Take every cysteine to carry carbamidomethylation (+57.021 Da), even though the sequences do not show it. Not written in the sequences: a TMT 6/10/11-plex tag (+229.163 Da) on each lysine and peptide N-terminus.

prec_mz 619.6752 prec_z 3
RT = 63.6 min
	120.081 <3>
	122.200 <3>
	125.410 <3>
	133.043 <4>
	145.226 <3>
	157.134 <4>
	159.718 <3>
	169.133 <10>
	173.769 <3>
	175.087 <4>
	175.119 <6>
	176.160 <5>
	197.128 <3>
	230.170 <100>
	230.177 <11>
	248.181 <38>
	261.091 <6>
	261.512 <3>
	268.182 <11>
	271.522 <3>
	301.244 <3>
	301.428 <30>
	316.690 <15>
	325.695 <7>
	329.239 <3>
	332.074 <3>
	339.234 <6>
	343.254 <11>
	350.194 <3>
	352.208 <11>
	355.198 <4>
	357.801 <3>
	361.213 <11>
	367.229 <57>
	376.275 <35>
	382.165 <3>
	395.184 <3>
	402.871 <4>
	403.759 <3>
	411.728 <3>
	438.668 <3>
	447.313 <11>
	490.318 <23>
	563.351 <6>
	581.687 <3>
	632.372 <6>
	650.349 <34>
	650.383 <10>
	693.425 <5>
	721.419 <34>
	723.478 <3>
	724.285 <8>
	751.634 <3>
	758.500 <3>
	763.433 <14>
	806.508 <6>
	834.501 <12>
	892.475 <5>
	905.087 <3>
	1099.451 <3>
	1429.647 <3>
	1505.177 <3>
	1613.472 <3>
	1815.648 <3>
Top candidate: HPVSALMEICNK
Posterior probability: 99%
Calculated mass: 1856.0054 Da; Protein match: Protein SON (Son, Q9QX47); Residues: 2389-2400; Species: Mus musculus; Observed mass: 1856.004 Da
Ion assignments:
230.170,cleaved tag
367.229,b1
376.275,y1
650.349,y3
721.419,b5
490.318,y2
316.690,b4-H2O²⁺
763.433,y4
834.501,b6
352.208,b5-H2O²⁺
361.213,b5²⁺
650.383,b4
169.133,internal-PV-CO
325.695,b4²⁺
563.351,b3
339.234,a1
261.091,internal-ME
632.372,b4-H2O
806.508,a6
693.425,a5
892.475,y5
355.198,internal-PVSA
133.043,imm(C(cam))
197.128,internal-PV

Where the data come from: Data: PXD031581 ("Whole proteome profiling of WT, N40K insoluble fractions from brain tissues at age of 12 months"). The sample is from Mus musculus. The protease used was trypsin. Setup: Q Exactive HF, HCD.